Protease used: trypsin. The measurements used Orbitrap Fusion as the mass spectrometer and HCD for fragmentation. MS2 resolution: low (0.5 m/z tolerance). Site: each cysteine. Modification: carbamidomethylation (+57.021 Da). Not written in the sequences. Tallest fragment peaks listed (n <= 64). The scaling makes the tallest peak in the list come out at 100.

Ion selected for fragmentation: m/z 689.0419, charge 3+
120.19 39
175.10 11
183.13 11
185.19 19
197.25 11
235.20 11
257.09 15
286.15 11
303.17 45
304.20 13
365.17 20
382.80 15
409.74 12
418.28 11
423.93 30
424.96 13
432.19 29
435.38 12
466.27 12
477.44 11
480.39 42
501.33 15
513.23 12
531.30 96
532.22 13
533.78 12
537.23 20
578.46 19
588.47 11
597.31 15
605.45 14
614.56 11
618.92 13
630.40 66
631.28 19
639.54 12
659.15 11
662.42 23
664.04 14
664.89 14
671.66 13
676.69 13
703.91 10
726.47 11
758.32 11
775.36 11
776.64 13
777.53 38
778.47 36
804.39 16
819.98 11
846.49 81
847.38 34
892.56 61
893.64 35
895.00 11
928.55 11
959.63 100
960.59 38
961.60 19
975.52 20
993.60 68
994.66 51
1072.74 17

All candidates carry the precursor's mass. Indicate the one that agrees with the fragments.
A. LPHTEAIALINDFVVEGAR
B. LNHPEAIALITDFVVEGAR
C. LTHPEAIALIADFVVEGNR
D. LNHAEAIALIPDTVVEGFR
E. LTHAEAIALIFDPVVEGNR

(B)

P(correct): 99%
Interpreted peaks: 175.10 -> y(1), 303.17 -> y(3), 432.19 -> y(4), 531.30 -> y(5), 630.40 -> y(6), 777.53 -> y(7), 892.56 -> y(8), 993.60 -> y(9), 365.17 -> b(3), 183.13 -> b(3)^2, 662.42 -> b(6), 775.36 -> b(7), 846.49 -> b(8), 423.93 -> b(8)^2, 959.63 -> b(9), 480.39 -> b(9)^2, 1072.74 -> b(10), 537.23 -> b(10)^2, 286.15 -> y(3)-NH3, 513.23 -> y(5)-H2O, 578.46 -> b(11)-H2O^2, 120.19 -> imm(F), 532.22 -> y(5) isotope, 631.28 -> y(6) isotope, 847.38 -> b(8) isotope, 893.64 -> y(8) isotope, 960.59 -> b(9) isotope, 994.66 -> y(9) isotope